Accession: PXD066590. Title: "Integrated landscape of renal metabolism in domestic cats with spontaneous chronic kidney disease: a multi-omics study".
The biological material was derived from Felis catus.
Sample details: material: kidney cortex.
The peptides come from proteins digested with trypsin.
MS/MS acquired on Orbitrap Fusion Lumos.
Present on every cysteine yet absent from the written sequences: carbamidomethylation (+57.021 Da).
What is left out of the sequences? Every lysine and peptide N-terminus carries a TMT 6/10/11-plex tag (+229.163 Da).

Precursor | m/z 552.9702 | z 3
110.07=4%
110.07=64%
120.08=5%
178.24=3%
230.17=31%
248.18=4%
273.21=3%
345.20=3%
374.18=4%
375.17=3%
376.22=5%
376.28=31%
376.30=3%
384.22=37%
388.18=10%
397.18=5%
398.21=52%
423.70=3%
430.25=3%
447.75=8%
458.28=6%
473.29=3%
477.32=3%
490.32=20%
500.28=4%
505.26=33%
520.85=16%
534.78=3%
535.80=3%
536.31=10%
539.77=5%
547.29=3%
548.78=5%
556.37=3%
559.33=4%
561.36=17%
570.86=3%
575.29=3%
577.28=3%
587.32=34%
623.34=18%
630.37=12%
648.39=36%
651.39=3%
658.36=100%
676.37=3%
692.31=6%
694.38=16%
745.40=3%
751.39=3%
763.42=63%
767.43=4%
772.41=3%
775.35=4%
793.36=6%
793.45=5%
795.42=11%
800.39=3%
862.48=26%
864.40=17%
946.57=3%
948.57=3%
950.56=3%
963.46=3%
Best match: DLEAHVDSANK
Estimated confidence: very strong
Mods: only the fixed ones
Share of listed intensity explained: 71%
Backbone bonds with an ion: 10 of 10
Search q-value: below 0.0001
Protein: Myosin-9 (MYH9, A0ABI7YXZ1)
Residues: 1642-1652
Residues the ladder does not order: none
Fragment matches: Imm-H 110.07; cleaved tag 230.17; b1 345.20; y1 376.28; b5++ 398.21; b6++ 447.75; b2 458.28; y2-NH3 473.29; y2 490.32; y7++ 500.28; b7++ 505.26; y8++ 535.80; b8-H2O++ 539.77; p-NH3+++ 547.29; b8++ 548.78; a3 559.33; y3 561.36; b9-H2O++ 575.29; b3 587.32; a4 630.37; y4 648.39; b4 658.36; y5-H2O 745.40; y5 763.42; a5 767.43; b5 795.42; y6 862.48